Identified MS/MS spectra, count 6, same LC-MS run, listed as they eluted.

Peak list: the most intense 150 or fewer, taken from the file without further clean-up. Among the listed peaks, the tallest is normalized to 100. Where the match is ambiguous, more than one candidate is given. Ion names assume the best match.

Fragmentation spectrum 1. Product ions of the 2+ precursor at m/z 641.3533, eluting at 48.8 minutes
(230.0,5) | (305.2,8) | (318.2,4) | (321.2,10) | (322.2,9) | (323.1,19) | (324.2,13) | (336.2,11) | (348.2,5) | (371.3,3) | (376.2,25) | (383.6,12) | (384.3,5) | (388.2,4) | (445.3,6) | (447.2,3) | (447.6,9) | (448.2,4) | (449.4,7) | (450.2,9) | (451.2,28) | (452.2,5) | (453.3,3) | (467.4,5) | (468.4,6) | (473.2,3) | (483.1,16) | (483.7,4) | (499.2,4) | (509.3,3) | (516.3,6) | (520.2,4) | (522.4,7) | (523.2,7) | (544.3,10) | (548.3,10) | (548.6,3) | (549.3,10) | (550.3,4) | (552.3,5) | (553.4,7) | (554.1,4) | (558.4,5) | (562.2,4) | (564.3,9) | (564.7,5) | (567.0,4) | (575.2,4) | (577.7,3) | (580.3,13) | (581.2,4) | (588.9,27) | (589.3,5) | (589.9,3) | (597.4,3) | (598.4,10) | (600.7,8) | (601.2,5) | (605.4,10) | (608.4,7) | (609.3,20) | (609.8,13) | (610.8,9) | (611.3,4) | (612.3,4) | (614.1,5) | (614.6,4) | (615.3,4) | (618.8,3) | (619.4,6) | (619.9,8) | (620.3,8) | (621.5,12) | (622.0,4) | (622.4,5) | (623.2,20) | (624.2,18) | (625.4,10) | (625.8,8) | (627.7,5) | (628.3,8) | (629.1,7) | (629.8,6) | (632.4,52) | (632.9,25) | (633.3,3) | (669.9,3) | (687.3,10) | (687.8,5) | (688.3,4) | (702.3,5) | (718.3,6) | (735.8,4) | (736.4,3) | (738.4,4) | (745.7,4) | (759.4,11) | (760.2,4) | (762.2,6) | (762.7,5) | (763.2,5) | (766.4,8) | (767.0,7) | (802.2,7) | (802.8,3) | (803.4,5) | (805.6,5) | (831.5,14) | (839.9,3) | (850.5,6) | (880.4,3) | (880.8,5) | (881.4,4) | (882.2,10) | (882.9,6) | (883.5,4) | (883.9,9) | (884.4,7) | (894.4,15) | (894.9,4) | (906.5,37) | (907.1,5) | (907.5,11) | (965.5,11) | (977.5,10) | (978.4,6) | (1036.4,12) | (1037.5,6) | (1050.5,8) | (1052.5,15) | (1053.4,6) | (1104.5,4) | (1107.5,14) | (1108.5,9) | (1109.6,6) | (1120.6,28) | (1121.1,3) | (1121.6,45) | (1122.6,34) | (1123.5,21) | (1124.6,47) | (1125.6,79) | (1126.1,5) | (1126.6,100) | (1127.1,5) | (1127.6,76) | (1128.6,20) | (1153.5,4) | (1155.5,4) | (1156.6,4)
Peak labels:
m/z 348.2: a(1)
m/z 376.2: b(1)
m/z 388.2: y(4)
m/z 516.3: y(5)
m/z 552.3: a(3)
m/z 562.2: b(3)-H2O
m/z 580.3: b(3)
m/z 581.2: b(3) M+1
m/z 632.4: prec-H2O(2+)
m/z 702.3: y(6)
m/z 759.4: y(7)
m/z 760.2: y(7) M+1
m/z 766.4: b(4)
m/z 894.4: b(5)
m/z 906.5: y(8)
m/z 965.5: b(6)
m/z 1036.4: b(7)
m/z 1037.5: b(7) M+1
m/z 1107.5: b(8)
m/z 1108.5: b(8) M+1
Suggested sequence: [TMTpro]-AFGWQAAAR (probable)
Modifications: a TMTpro tag on the N-terminus
Elemental formula: C53[13C]7H89N15[15N]2O14
Monoisotopic mass: 1280.6950 Da
Error: -2.3 ppm
Share of listed intensity explained: 16%

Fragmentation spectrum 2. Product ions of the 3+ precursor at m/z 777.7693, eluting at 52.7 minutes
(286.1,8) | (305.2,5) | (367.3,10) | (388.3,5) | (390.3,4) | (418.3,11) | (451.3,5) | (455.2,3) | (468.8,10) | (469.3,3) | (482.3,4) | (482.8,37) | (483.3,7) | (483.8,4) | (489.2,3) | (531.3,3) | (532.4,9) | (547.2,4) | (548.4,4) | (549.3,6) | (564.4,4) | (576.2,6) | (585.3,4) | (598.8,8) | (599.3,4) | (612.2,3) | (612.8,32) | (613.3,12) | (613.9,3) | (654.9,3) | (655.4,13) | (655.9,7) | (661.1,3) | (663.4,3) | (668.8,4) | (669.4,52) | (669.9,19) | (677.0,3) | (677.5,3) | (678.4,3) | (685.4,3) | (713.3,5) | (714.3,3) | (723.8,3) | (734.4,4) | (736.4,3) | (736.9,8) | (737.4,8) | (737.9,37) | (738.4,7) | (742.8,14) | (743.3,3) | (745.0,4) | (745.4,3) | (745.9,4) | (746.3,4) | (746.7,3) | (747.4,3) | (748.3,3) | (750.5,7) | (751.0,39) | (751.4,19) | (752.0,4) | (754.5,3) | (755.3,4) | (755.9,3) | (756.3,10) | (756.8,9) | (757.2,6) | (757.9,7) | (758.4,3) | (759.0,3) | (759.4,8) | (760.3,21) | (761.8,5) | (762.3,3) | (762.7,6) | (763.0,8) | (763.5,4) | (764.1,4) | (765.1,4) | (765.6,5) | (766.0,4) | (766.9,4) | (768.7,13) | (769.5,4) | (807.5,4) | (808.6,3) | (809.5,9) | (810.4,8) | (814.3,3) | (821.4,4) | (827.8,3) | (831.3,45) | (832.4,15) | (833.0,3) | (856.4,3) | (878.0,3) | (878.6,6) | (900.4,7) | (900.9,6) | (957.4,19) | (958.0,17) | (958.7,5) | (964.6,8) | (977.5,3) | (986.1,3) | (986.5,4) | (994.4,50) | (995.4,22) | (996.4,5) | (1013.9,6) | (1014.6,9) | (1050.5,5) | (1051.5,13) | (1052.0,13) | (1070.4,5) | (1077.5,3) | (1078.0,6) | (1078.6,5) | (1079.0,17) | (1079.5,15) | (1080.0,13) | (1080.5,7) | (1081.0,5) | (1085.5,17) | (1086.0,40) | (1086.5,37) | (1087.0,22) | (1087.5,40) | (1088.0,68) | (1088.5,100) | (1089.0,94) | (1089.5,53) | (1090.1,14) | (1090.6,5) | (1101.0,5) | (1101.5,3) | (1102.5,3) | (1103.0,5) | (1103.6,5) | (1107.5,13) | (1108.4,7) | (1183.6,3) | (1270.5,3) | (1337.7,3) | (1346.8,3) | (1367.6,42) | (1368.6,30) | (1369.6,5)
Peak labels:
m/z 286.1: y(2)-H2O
m/z 418.3: b(1)
m/z 482.8: b(3)(2+)
m/z 489.2: y(4)
m/z 532.4: b(2)
m/z 576.2: y(5)
m/z 612.8: b(5)(2+)
m/z 669.4: b(6)(2+)
m/z 751.0: b(7)(2+)
m/z 756.3: y(7)-H2O
m/z 831.3: y(8)
m/z 832.4: y(8) M+1
m/z 957.4: y(14)(2+)
m/z 964.6: b(3)
m/z 994.4: y(9)
m/z 995.4: y(9) M+1
m/z 1014.6: b(13)(2+)
m/z 1079.0: b(14)(2+)
m/z 1107.5: y(10)
m/z 1108.4: y(10) M+1
m/z 1270.5: y(11)
m/z 1337.7: b(6)
m/z 1367.6: y(12)
m/z 1368.6: y(12) M+1
Suggested sequence: [TMTpro]-LNK[TMTpro]PYIYGPTSQGER (confident)
Modifications: a TMTpro tag on the N-terminus and a TMTpro tag on K3
Elemental formula: C93[13C]14H169N23[15N]4O30
Monoisotopic mass: 2330.2880 Da
Error: -0.8 ppm
Share of listed intensity explained: 29%

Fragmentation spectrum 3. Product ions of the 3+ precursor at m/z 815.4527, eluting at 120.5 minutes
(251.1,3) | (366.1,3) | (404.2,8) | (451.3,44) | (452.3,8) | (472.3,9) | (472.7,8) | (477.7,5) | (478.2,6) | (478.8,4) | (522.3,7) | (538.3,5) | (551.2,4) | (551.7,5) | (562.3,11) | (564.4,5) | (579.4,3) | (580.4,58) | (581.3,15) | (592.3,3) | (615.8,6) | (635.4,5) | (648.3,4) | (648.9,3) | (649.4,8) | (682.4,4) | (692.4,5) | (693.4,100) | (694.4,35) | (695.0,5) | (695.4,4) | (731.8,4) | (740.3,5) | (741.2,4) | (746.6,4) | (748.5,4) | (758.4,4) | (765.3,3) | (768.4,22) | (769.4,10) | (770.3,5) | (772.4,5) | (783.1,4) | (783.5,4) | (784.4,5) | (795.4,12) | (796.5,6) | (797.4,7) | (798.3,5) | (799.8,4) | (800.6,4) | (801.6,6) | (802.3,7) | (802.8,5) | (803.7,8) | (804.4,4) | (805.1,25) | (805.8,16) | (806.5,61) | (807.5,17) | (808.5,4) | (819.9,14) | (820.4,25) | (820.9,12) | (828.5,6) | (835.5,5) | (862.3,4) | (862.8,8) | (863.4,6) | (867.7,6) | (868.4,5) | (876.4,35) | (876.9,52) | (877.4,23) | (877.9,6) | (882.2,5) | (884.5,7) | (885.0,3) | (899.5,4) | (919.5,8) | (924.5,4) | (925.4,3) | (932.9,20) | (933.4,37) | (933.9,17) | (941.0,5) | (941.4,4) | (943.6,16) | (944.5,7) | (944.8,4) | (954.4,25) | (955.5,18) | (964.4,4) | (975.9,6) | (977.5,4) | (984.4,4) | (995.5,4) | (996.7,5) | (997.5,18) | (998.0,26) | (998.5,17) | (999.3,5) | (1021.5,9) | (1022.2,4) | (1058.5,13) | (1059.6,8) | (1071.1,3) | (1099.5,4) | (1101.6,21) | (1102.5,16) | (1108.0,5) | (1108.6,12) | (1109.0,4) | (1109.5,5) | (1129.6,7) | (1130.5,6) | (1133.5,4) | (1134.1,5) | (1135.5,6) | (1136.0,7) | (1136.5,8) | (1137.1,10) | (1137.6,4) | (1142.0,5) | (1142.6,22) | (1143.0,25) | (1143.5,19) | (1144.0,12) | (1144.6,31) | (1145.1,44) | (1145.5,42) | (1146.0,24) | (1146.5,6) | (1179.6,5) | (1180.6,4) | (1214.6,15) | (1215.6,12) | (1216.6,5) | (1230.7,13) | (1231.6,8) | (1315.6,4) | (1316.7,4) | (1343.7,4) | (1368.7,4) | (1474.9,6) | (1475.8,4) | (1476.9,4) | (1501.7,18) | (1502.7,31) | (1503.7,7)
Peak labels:
m/z 404.2: b(1)
m/z 451.3: y(1)
m/z 452.3: y(1) M+1
m/z 472.3: y(5)(2+)
m/z 562.3: y(2)-H2O
m/z 580.4: y(2)
m/z 581.3: y(2) M+1
m/z 615.8: y(8)(2+)
m/z 649.4: b(8)-H2O(2+)
m/z 693.4: y(3)
m/z 694.4: y(3) M+1
m/z 768.4: b(4)
m/z 769.4: b(4) M+1
m/z 806.5: y(4)
m/z 807.5: y(4) M+1
m/z 820.4: b(11)(2+)
m/z 876.9: b(12)(2+)
m/z 933.4: b(13)(2+)
m/z 943.6: y(5)
m/z 944.5: y(5) M+1
m/z 954.4: b(5)
m/z 955.5: b(5) M+1
m/z 998.0: b(14)(2+)
m/z 1021.5: y(14)(2+)
m/z 1058.5: y(6)
m/z 1059.6: y(6) M+1
m/z 1101.6: b(6)
m/z 1102.5: b(6) M+1
m/z 1129.6: y(7)
m/z 1130.5: y(7) M+1
m/z 1214.6: b(7)
m/z 1215.6: b(7) M+1
m/z 1230.7: y(8)
m/z 1231.6: y(8) M+1
m/z 1315.6: b(8)
m/z 1316.7: b(8) M+1
m/z 1343.7: y(9)
m/z 1501.7: b(10)
Suggested sequence: [TMTpro]-VNSYWFITADHLIEK[TMTpro] (confident)
Modifications: a TMTpro tag on the N-terminus and a TMTpro tag on K15
Elemental formula: C103[13C]14H176N22[15N]4O30
Monoisotopic mass: 2443.3397 Da
Error: -1.4 ppm
Share of listed intensity explained: 46%

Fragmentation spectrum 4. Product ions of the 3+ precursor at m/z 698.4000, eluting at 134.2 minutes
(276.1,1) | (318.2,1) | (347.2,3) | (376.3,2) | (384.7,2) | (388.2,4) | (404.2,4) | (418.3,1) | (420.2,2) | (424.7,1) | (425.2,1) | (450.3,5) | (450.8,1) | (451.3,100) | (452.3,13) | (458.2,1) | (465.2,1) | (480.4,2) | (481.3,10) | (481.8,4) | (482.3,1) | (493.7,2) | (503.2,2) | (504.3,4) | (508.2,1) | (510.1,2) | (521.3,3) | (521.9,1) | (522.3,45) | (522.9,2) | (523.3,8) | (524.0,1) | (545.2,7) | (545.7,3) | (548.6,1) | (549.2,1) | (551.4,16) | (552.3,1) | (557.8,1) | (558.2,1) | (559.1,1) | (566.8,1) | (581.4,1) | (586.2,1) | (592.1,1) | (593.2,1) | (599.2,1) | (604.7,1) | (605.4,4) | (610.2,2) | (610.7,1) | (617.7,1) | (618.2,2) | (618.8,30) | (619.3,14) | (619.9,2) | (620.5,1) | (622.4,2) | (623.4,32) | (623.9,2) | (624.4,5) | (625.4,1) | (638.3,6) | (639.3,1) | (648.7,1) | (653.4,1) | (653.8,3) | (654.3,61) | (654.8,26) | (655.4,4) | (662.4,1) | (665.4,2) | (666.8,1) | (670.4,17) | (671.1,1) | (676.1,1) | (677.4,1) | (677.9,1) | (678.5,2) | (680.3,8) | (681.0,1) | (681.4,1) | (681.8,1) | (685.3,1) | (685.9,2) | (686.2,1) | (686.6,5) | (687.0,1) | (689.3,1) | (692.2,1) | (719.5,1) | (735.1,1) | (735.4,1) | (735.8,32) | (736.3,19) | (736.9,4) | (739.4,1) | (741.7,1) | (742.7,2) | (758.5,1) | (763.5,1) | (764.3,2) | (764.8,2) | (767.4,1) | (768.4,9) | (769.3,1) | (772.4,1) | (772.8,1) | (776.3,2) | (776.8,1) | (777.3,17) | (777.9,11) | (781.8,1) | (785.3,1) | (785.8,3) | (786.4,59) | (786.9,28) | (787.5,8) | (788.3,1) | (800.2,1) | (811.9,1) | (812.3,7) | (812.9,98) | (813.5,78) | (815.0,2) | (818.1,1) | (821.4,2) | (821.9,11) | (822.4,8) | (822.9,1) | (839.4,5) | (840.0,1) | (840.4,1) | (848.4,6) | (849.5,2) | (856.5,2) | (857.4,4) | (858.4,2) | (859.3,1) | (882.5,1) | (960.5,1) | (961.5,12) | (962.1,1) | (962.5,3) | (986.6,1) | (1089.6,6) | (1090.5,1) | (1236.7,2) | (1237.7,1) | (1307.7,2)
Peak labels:
m/z 451.3: y(1)
m/z 452.3: y(1) M+1
m/z 481.3: a(2) or b(6)(2+)
m/z 493.7: y(6)-H2O(2+)
m/z 504.3: y(2)-H2O
m/z 522.3: y(2)
m/z 545.2: b(7)(2+)
m/z 605.4: y(3)-H2O
m/z 618.8: b(8)(2+)
m/z 623.4: y(3)
m/z 638.3: b(3)
m/z 639.3: b(3) M+1
m/z 654.3: b(9)(2+)
m/z 735.8: b(10)(2+)
m/z 768.4: y(4)-H2O
m/z 769.3: y(4)-H2O M+1
m/z 777.3: b(11)-H2O(2+)
m/z 786.9: b(11)(2+)
m/z 812.9: b(12)-H2O(2+)
m/z 821.9: b(12)(2+)
m/z 839.4: y(5)-H2O
m/z 848.4: b(5)
m/z 849.5: b(5) M+1
m/z 857.4: y(5)
m/z 858.4: y(5) M+1
m/z 961.5: b(6)
m/z 1089.6: b(7)
m/z 1090.5: b(7) M+1
m/z 1236.7: b(8)
m/z 1237.7: b(8) M+1
Suggested sequence: [TMTpro]-GFEPLIQFAYTAK[TMTpro] (confident)
Modifications: a TMTpro tag on the N-terminus and a TMTpro tag on K13
Elemental formula: C88[13C]14H155N17[15N]4O25
Monoisotopic mass: 2092.1854 Da
Error: -3.5 ppm
Share of listed intensity explained: 55%

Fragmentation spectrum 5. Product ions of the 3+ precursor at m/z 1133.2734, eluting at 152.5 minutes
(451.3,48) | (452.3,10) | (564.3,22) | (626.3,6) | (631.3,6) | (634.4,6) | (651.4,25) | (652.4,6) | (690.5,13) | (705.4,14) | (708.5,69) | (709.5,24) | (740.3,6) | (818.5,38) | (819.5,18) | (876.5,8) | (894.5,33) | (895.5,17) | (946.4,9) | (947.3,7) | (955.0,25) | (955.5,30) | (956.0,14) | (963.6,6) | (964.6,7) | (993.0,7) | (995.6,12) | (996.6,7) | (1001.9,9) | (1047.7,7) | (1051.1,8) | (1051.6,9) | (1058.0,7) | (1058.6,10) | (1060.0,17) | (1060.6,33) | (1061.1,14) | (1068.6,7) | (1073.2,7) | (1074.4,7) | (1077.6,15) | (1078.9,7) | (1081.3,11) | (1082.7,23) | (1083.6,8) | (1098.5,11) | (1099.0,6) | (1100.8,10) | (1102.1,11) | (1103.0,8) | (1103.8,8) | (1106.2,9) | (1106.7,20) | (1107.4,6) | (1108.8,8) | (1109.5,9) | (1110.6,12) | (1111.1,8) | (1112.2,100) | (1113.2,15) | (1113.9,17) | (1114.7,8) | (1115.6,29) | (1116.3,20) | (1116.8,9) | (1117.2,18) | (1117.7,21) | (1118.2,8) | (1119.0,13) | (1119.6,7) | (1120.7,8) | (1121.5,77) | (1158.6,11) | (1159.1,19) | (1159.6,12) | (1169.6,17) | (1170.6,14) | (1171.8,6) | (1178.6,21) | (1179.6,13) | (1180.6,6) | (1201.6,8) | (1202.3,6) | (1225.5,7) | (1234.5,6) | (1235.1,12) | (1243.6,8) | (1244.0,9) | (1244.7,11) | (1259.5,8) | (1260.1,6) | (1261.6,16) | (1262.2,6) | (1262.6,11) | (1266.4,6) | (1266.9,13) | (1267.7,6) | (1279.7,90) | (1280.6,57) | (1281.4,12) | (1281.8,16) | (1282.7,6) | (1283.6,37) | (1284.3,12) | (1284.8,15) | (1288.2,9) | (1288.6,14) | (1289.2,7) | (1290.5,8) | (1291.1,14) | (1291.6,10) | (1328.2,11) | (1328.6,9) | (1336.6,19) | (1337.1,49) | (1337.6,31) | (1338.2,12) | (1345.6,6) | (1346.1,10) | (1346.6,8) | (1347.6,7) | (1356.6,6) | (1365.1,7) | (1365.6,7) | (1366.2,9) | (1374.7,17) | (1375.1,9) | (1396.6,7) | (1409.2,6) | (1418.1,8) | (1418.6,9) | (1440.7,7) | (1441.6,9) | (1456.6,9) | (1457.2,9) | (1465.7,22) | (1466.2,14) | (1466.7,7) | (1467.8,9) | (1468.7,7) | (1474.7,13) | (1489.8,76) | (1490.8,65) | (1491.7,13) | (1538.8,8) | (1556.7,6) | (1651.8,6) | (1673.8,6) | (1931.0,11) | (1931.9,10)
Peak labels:
m/z 451.3: y(1)
m/z 452.3: y(1) M+1
m/z 564.3: y(2)
m/z 651.4: y(3)
m/z 652.4: y(3) M+1
m/z 705.4: b(4)
m/z 708.5: y(4)
m/z 709.5: y(4) M+1
m/z 818.5: b(5)
m/z 819.5: b(5) M+1
m/z 876.5: y(5)-H2O
m/z 894.5: y(5)
m/z 895.5: y(5) M+1
m/z 955.5: y(15)(2+)
m/z 995.6: y(6)
m/z 996.6: y(6) M+1
m/z 1051.1: y(17)-H2O(2+)
m/z 1058.6: b(18)(2+)
m/z 1060.6: y(17)(2+)
m/z 1077.6: b(8)
m/z 1082.7: y(7)
m/z 1083.6: y(7) M+1
m/z 1106.2: b(19)-H2O(2+)
m/z 1110.6: y(18)(2+)
m/z 1115.6: b(19)(2+)
m/z 1159.1: b(20)(2+)
m/z 1169.6: y(8)
m/z 1170.6: y(8) M+1
m/z 1178.6: b(9)
m/z 1179.6: b(9) M+1
m/z 1261.6: b(10)-H2O
m/z 1262.2: y(21)(2+)
m/z 1279.7: b(10)
m/z 1280.6: b(10) M+1
m/z 1283.6: y(9)
m/z 1345.6: b(23)(2+)
m/z 1396.6: y(10)
m/z 1467.8: y(11)
m/z 1468.7: y(11) M+1
m/z 1489.8: b(12)
m/z 1490.8: b(12) M+1
m/z 1538.8: y(12)
m/z 1673.8: b(14)
m/z 1931.0: b(16)
m/z 1931.9: b(16) M+1
Suggested sequence: [TMTpro]-ELSAIGSDTTPLPSWAALNSSTWGSLK[TMTpro] (confident)
Modifications: a TMTpro tag on the N-terminus and a TMTpro tag on K27
Elemental formula: C140[13C]14H243N33[15N]4O48
Monoisotopic mass: 3396.8062 Da
Error: -2.3 ppm
Share of listed intensity explained: 45%

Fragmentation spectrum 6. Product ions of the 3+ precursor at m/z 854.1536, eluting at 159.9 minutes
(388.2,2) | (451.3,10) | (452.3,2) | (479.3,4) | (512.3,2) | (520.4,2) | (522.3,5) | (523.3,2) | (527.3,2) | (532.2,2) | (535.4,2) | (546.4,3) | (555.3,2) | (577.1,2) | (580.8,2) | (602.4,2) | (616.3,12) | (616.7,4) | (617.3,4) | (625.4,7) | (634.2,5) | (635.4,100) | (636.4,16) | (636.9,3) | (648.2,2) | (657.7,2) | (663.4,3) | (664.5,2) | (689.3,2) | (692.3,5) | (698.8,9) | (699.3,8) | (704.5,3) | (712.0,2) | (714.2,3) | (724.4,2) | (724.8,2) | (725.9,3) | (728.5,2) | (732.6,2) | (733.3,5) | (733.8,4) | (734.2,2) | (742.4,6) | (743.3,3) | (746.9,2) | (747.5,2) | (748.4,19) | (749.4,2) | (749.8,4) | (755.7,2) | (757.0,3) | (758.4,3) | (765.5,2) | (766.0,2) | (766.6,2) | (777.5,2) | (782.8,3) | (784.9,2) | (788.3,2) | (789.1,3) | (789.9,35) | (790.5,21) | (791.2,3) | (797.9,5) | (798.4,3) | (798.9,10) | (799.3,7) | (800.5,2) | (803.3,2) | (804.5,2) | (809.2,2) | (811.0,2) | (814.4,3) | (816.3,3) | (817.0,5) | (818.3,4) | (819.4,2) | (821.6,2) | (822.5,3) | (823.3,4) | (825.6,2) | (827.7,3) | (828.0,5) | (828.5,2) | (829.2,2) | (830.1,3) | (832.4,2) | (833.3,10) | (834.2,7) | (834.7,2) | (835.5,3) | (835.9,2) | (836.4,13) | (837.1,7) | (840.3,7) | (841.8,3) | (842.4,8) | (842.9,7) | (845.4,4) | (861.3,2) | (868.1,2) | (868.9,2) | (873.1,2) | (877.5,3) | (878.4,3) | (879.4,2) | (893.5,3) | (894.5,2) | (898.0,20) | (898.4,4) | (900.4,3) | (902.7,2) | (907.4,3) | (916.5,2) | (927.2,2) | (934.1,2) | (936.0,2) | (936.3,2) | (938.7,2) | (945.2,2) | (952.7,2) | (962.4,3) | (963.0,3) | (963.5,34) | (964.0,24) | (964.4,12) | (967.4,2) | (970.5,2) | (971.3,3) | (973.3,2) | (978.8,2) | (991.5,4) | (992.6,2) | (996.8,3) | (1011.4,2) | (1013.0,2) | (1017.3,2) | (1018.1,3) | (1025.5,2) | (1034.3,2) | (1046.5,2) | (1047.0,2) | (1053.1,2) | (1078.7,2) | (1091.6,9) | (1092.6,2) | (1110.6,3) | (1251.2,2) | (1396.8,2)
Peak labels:
m/z 451.3: y(1)
m/z 452.3: y(1) M+1
m/z 616.3: b(9)-H2O(2+)
m/z 635.4: y(3)
m/z 636.4: y(3) M+1
m/z 698.8: b(10)(2+)
m/z 748.4: y(4)
m/z 749.4: y(4) M+1
m/z 784.9: y(12)(2+)
m/z 789.9: b(12)-H2O(2+)
m/z 798.9: b(12)(2+)
m/z 833.3: b(13)-H2O(2+)
m/z 877.5: y(5)
m/z 893.5: b(5)
m/z 898.0: b(14)-H2O(2+)
m/z 963.5: b(15)(2+)
m/z 1091.6: b(7)
m/z 1092.6: b(7) M+1
Suggested sequence: [TMTpro]-VQFDVVVSAFSLSELPSK[TMTpro] (confident)
Modifications: a TMTpro tag on the N-terminus and a TMTpro tag on K18
Elemental formula: C106[13C]14H192N22[15N]4O34
Monoisotopic mass: 2559.4445 Da
Error: -2.2 ppm
Share of listed intensity explained: 41%

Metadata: Source species: Homo sapiens. Chemical proteomic (activity-based protein profiling) study of bicyclopyrrolidine acrylamide stereoprobes to find proteins they engage stereoselectively in human cancer cells, leading to a TRMT112 ligand that acts only in the METTL5 complex. These runs are fractions of one TMT multiplex from protein-directed ABPP in Ramos cells pretreated with non-alkyne competitors or DMSO and then with stereomatched alkyne probes. The sample: strain: Ramos; material: cells; extract: streptavidin enrichment of probe-labelled proteins (protein-directed ABPP); method: TMT multiplex, MS3, Orbitrap; multiplexed conditions: DMSO or competitors FWG-1A, FWG-1B, FWG-2A, FWG-2B (50 µM, 3 h) followed by alkyne probes FWG-3A, FWG-3B, FWG-4A, FWG-4B (10 µM, 1 h); fraction: 10. The digesting enzyme was trypsin. Fragmentation = CID. Expect fragment mass errors of up to 0.5 m/z.